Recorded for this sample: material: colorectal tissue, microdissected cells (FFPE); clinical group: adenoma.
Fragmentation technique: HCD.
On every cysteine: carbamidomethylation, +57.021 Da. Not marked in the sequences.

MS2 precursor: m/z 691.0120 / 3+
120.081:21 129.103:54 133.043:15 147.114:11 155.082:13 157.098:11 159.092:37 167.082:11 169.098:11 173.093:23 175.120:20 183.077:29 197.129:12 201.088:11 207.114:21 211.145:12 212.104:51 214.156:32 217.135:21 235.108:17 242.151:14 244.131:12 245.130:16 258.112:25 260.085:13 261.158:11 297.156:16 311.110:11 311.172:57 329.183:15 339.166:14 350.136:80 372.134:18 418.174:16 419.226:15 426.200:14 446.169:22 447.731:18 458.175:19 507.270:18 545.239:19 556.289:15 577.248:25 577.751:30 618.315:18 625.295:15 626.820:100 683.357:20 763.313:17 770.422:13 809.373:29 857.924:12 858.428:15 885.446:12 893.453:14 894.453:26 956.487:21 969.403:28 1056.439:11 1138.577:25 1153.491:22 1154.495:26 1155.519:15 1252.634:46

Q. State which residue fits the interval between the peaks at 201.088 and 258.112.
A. The peaks are 57.024 apart, matching glycine (G) with residue mass 57.021.

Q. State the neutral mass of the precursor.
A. 2070.014 Da; that is (m/z − 1.00728) times 3.

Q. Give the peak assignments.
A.
* 147.114 = y1
* 261.158 = y2
* 419.226 = y4
* 556.289 = y5
* 770.422 = y7
* 885.446 = y8
* 956.487 = y9
* 1252.634 = y12
* 626.820 = y12²⁺
* 683.357 = y13²⁺
* 857.924 = y16²⁺
* 201.088 = b2
* 258.112 = b3
* 129.103 = y1-H2O
* 244.131 = y2-NH3
* 618.315 = y12-NH3²⁺
* 183.077 = b2-H2O
* 339.166 = b4-H2O
* 426.200 = b5-H2O
* 173.093 = a2
* 297.156 = int(PAQ)
* 350.136 = int(SFD)
* 120.081 = Imm-F
* 858.428 = y16²⁺ M+1

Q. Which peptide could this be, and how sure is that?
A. EAGVSFDLPAQADTLHSANK, near certain, 99%
Probable co-eluting peptide: SGDWVCPNPSCGNMNFAR, 3+, precursor 690.29. Ions: y1 175.120, b4 446.169, y4 507.270, b5 545.239, y7 809.373, y8 969.403, y9 1056.439, y10 1153.491